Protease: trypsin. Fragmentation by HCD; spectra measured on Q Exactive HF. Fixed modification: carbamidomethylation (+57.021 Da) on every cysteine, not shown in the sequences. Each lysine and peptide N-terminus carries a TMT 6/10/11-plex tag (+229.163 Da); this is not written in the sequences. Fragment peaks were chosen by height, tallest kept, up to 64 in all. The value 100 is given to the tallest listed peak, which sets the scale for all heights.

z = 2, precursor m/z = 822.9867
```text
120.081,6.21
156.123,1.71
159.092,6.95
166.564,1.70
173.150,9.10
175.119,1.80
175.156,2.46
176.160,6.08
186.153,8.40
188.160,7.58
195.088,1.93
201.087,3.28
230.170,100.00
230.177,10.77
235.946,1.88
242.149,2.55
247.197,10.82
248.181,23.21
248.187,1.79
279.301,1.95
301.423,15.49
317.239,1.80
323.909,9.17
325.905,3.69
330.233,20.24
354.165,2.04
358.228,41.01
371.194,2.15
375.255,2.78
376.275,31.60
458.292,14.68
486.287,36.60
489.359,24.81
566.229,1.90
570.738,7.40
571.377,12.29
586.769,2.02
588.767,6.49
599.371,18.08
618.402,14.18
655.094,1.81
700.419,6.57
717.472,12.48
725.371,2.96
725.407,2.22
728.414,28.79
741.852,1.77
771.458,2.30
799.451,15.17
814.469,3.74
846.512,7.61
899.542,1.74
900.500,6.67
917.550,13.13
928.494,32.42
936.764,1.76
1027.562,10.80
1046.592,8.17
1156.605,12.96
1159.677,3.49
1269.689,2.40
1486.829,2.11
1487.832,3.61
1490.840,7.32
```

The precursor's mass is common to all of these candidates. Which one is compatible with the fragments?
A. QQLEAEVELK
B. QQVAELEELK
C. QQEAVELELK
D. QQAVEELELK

The answer is A.

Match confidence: 0.99
Identified fragments: 376.275 is y_1; 489.359 is y_2; 618.402 is y_3; 717.472 is y_4; 846.512 is y_5; 917.550 is y_6; 1046.592 is y_7; 1159.677 is y_8; 358.228 is b_1; 486.287 is b_2; 599.371 is b_3; 728.414 is b_4; 799.451 is b_5; 928.494 is b_6; 1027.562 is b_7; 1156.605 is b_8; 1269.689 is b_9; 899.542 is y_6-H2O; 330.233 is a_1; 458.292 is a_2; 571.377 is a_3; 700.419 is a_4; 771.458 is a_5; 900.500 is a_6; 814.469 is precursor-NH3^2; 201.087 is int EA; 242.149 is int QL; 371.194 is int QLE; 230.170 is cleaved tag